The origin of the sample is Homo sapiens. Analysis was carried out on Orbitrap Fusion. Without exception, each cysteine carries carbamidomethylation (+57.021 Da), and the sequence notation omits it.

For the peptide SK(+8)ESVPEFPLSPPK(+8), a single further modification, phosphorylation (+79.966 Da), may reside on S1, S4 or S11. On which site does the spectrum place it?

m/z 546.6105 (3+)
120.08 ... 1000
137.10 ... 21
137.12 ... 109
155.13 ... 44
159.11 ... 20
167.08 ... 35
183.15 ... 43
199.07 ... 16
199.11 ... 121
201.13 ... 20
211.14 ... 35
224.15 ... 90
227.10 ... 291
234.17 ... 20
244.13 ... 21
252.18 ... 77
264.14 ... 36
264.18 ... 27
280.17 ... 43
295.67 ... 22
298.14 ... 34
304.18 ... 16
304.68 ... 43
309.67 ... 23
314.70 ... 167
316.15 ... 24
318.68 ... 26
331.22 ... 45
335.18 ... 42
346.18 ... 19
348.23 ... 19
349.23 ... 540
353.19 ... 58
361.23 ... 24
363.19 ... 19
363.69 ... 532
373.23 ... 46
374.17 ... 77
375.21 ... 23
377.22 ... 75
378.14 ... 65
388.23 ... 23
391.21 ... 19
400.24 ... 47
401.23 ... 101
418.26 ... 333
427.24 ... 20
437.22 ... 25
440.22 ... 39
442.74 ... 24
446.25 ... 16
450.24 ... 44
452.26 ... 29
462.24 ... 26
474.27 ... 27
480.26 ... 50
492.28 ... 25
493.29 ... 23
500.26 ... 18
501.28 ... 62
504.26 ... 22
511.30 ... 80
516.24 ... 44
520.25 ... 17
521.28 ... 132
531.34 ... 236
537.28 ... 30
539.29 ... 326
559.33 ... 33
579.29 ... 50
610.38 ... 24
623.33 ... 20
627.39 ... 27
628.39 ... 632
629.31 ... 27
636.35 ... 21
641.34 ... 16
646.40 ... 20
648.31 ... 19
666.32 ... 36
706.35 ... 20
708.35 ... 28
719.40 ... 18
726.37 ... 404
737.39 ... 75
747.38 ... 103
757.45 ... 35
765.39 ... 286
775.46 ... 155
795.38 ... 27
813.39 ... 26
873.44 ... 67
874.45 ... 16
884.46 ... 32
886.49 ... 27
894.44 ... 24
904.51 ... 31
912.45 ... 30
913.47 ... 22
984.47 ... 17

Modification site S11, peptide SK(+8)ESVPEFPLS(ph)PPK(+8). y6++ at 363.69, b5 at 539.29 and y6 at 726.37 can be matched with the modification on S11, but not with it on S4. y6++ at 363.69, b5 at 539.29 and y6 at 726.37 will fit S11 but will not fit S1.

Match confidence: 0.99
Fragment matches:
120.08 → F immonium
137.12 → y1-H2O
155.13 → y1
183.15 → internal PL-CO
199.11 → internal PE-CO
211.14 → internal PL
224.15 → b2
227.10 → internal PE
234.17 → y2-H2O
252.18 → y2
298.14 → internal ESV-H2O
309.67 → b6-H2O++
314.70 → y6-H3PO4++
316.15 → internal ESV
318.68 → b6++
331.22 → y3-H2O
335.18 → b3-H2O
349.23 → y3
353.19 → b3
363.69 → y6++
374.17 → internal PEF
378.14 → internal PLS(ph)
388.23 → y7-H3PO4++
418.26 → y4-H3PO4
437.22 → y7++
440.22 → b4
452.26 → internal K(+8)ESV
501.28 → y9-H3PO4++
511.30 → a5
516.24 → y4
521.28 → b5-H2O
531.34 → y5-H3PO4
539.29 → b5
628.39 → y6-H3PO4
629.31 → y5
636.35 → b6
726.37 → y6
737.39 → a7
747.38 → b7-H2O
765.39 → b7
775.46 → y7-H3PO4
873.44 → y7
874.45 → y7 isotope
884.46 → a8
894.44 → b8-H2O
904.51 → y8-H3PO4
912.45 → b8
984.47 → y8-H2O